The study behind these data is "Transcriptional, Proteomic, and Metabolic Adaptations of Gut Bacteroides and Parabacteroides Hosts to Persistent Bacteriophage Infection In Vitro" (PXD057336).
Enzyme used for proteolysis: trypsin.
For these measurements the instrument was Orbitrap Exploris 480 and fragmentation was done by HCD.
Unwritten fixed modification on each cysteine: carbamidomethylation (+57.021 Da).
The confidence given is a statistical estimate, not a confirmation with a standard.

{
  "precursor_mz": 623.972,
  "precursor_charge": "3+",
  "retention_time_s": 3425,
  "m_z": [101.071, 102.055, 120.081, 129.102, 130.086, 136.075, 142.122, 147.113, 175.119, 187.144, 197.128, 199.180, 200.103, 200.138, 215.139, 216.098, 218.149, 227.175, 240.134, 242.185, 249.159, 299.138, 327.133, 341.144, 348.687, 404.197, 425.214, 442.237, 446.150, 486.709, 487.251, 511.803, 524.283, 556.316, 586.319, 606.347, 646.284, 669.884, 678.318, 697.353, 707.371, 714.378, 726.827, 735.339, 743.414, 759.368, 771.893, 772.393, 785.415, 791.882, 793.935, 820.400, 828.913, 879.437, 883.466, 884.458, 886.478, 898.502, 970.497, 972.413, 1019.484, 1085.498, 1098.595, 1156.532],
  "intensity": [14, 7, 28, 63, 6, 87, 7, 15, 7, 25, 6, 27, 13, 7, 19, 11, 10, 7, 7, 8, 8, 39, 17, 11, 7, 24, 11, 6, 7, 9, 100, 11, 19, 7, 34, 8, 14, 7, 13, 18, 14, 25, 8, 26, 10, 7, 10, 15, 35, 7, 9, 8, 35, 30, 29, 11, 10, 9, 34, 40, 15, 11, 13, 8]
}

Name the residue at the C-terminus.
K, lysine.

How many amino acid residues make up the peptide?
It has 15 residues.

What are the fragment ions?
147.113 -> y1 +K | 487.251 -> y4 +PNE | 586.319 -> y5 +V | 714.378 -> y6 +Q | 785.415 -> y7 +A | 898.502 -> y8 +L | 772.393 -> y13++ | 327.133 -> b2 +YY | 972.413 -> b7 | 486.709 -> b7++ | 1085.498 -> b8 +L | 1156.532 -> b9 +A | 129.102 -> y1-H2O | 130.086 -> y1-NH3 | 697.353 -> y6-NH3 | 348.687 -> y6-H2O++ | 299.138 -> a2 | 197.128 -> int VP | 200.103 -> int AQ | 242.185 -> int LK | 341.144 -> int PNE | 101.071 -> immonium Q | 102.055 -> immonium E | 136.075 -> immonium Y

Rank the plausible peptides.
YYLKCDELAQVPNEK
Confidence: very strong
Another precursor seems to contribute: LTNESDIKSPYVVSYR, charge 3, m/z 624.32; its peaks: 175.119 -> y1 | 215.139 -> b2 | 425.214 -> y3 | 524.283 -> y4 | 883.466 -> y7 | 970.497 -> y8 | 1098.595 -> y9